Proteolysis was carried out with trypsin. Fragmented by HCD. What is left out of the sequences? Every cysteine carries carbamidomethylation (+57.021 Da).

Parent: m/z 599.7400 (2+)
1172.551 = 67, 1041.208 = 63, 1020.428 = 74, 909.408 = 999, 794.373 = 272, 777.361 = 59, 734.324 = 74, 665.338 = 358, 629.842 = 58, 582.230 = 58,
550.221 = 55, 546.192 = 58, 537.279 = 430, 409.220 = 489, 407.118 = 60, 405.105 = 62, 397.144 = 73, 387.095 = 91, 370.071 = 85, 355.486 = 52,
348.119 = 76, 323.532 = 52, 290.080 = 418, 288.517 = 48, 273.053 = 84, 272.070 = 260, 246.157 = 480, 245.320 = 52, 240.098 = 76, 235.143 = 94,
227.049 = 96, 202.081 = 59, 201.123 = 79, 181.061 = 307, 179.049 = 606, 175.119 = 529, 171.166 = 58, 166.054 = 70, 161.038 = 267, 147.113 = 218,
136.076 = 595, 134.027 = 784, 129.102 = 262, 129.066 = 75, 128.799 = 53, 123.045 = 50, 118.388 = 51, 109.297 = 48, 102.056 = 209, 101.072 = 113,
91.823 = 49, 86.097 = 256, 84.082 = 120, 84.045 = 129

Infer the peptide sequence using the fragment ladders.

The precursor ion (m/z 599.7400, charge 2+) has a neutral mass of 1197.465 Da.

From the C-terminus, the y series, with water plus one proton (19.018) as its origin:
y1 175.119: +156.101 = R
y2 246.157: +71.038 = A
y3 409.220: +163.063 = Y
y4 537.279: +128.059 = Q
y5 665.338: +128.059 = Q
y6 794.373: +129.035 = E
y7 909.408: +115.035 = D
The last y ion falls 289.06 short of MH+, which corresponds to a gap (could be C(+57.02) + E, in either order)

Reading the b ions from the N-terminus, with a proton (1.007) as the start:
b2 290.080: +289.073 = a gap (could be C(+57.02) + E, in either order)
b3 405.105: +115.025 = D

These singly charged ions give only part of the sequence: [289.073]DEQQYAR.

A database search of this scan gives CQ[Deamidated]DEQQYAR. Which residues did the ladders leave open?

Gap 289.073 -> C[Carbamidomethyl]Q[Deamidated] (289.073)
Calculated mass 1197.472 Da; observed 1197.465 Da.

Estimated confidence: 0.99
Peak annotations: 84.05 (immonium E-H2O), 101.07 (immonium Q), 102.06 (immonium E), 136.08 (immonium Y), 175.12 (y1), 246.16 (y2), 272.07 (b2-H2O), 273.05 (b2-NH3), 290.08 (b2), 387.10 (b3-H2O), 405.11 (b3), 409.22 (y3), 537.28 (y4), 665.34 (y5), 777.36 (y6-NH3), 794.37 (y6), 909.41 (y7), 1020.43 (y8-H2O)